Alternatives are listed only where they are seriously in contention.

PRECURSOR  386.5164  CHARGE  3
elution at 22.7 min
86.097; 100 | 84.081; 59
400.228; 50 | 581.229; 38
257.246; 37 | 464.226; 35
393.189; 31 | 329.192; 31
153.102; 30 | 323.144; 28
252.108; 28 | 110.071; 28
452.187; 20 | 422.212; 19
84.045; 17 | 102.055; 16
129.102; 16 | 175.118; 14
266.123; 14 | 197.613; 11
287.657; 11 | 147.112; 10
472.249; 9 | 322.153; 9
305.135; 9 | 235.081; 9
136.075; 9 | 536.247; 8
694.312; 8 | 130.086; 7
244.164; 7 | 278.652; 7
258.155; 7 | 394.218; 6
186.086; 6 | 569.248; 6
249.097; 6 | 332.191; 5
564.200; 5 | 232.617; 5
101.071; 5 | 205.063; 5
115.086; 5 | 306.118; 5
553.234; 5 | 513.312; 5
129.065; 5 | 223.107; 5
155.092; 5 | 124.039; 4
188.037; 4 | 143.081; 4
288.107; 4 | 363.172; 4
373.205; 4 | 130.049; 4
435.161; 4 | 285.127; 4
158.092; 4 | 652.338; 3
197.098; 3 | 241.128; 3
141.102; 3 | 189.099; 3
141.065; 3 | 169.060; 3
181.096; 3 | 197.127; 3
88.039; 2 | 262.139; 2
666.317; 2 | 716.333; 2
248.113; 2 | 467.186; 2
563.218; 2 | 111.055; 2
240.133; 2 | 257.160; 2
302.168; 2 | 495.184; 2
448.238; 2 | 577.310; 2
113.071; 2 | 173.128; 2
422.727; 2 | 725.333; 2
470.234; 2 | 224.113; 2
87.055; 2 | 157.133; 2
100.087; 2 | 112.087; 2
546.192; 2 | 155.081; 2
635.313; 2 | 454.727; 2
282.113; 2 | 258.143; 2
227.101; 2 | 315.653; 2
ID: NHAEELAAM[Oxidation]R
How sure: 99%
Not ruled out: none
Modifications: oxidation on M9; Chemical formula: C46H76N16O17S; Precursor error: -1.8 ppm; Share of listed intensity explained: 57%; Cleavages seen: 8 of 9; Source protein: Keratin 97 (LOC115578798, A0A671TRP5); Observed mass: 1156.527 Da; Order taken from the database: N1-H2
Marked peaks: y1 (175.118); y2 (322.153); y3 (393.189); y3++ (197.098); y4 (464.226); y4++ (232.617); y5 (577.310); b2 (252.108); b3 (323.144); b4 (452.187); b5 (581.229); b6 (694.312); y1-NH3 (158.092); y2-CH4SO (258.155); y3-CH4SO (329.192); y4-CH4SO (400.228); y5-CH4SO (513.312); b2-NH3 (235.081); b3-H2O (305.135); b3-NH3 (306.118); b4-NH3 (435.161); b5-H2O (563.218); b5-NH3 (564.200); b5-H2O++ (282.113); a1 (87.055); a2 (224.113); a5 (553.234); a6 (666.317); int(AA-CO) (115.086); int(AA) (143.081); int(HAEE) (467.186); Imm-E-H2O (84.045); Imm-L/I (86.097); Imm-E (102.055); Imm-H (110.071); Imm-R-NH3 (112.087)

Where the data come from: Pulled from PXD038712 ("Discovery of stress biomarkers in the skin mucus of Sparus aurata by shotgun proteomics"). The sample was sourced from Sparus aurata. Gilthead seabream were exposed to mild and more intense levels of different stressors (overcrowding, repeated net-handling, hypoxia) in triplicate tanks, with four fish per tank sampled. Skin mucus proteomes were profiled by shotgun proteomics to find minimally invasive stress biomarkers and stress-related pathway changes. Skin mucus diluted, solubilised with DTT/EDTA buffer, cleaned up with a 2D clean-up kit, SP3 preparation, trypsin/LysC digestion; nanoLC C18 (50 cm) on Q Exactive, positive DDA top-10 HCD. Sample conditions: material: skin mucus; treatment: hypoxia. Proteolytic enzyme: trypsin. The measurements were made on Q Exactive.